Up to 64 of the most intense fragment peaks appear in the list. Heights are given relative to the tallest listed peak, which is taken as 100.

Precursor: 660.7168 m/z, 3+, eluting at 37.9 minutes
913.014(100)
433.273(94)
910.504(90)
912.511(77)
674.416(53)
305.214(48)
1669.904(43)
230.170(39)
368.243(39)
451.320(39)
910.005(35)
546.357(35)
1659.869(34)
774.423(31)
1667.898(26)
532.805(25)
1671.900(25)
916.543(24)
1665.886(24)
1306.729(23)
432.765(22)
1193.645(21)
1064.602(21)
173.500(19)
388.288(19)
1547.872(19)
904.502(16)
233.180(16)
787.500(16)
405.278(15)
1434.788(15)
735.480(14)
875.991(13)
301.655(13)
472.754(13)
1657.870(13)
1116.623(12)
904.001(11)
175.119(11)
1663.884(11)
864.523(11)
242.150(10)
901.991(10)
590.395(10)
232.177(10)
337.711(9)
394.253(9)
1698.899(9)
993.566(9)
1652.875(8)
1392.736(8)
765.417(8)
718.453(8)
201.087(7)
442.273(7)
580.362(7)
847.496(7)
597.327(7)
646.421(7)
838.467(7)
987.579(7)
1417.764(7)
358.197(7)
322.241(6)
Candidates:
- (+304.21)-QLQLEAEEQRK(+304.21) (near certain)
Protein: Leucine rich repeat containing 47 (Lrrc47, F1LT49)
Neutral mass: 1979.129 Da
Order not fixed by the main ion series: Q9-R10
Fragment matches:
451.320 → y1
735.480 → y3
368.243 → y3 2+
864.523 → y4
432.765 → y4 2+
993.566 → y5
1064.602 → y6
532.805 → y6 2+
1193.645 → y7
597.327 → y7 2+
1306.729 → y8
1434.788 → y9
1547.872 → y10
433.273 → b1
546.357 → b2
674.416 → b3
787.500 → b4
916.543 → b5
987.579 → b6
1116.623 → b7
765.417 → b10 2+
590.395 → y2-NH3
718.453 → y3-NH3
847.496 → y4-NH3
1417.764 → y9-NH3
405.278 → a1
646.421 → a3
201.087 → int(EA)
242.150 → int(LQ)
305.214 → tag ion

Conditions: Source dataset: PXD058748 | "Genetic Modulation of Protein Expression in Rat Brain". This sample is of Rattus norvegicus origin. Recorded for this sample: material: whole brain. The digesting enzyme was trypsin. Mass spectrometer Orbitrap Fusion, fragmentation HCD.